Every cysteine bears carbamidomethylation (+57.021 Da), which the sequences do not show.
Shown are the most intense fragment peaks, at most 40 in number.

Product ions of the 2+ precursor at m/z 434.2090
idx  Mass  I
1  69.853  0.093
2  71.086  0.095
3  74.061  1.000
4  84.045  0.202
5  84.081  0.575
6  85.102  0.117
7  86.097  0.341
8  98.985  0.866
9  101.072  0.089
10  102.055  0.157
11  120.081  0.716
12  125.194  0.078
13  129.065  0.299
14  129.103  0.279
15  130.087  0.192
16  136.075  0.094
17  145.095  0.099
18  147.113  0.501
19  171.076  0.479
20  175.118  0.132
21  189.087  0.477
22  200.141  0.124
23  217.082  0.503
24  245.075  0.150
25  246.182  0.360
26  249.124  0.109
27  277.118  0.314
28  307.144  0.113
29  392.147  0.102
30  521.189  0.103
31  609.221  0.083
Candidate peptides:
  EN(+0.98)FEISK (confidence 0.99)
Calculated monoisotopic mass: 866.4022 Da | Mass error: +1.5 ppm | Bond coverage: 4 of 6
Annotation: 84.045 [imm. E-H2O], 84.081 [imm. K-NH3], 86.097 [imm. L/I], 102.055 [a1], 120.081 [imm. F], 129.103 [y1-H2O], 130.087 [y1-NH3], 147.113 [y1], 217.082 [a2], 245.075 [b2], 392.147 [b3], 521.189 [b4]

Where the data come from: The sample was obtained from Borreliella burgdorferi. Sample conditions: strain: B31-5A4; method: Q Exactive.